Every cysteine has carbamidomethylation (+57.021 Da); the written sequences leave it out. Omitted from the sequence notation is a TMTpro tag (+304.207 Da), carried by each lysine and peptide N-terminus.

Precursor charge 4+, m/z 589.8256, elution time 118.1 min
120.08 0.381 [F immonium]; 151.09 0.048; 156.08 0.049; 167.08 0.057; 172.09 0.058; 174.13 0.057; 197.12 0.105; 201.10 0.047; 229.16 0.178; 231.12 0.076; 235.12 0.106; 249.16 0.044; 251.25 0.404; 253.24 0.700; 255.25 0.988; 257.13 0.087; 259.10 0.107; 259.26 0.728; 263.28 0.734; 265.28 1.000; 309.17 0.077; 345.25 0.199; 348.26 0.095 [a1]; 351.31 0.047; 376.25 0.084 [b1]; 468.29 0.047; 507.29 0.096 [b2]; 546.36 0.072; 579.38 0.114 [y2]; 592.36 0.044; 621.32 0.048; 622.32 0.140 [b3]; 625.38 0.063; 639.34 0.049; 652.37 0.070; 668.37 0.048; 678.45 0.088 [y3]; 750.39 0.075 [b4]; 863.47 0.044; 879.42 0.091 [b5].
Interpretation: AMDQEITVNPQFVQK [0.99]
Calculated mass: 2355.2754 Da | Intensity explained: 15% | Cleavages seen: 7 of 14 | Measured neutral mass: 2355.273 Da | Order taken from the database: I6-F12, Q14-K15

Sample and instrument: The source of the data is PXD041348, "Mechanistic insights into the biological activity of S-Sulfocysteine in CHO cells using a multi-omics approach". The sample was prepared from Cricetulus griseus. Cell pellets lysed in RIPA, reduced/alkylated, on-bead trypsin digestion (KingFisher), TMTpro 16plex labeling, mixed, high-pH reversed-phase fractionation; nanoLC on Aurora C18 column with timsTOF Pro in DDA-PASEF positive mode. Proteins were proteolysed with trypsin. Spectra from timsTOF Pro.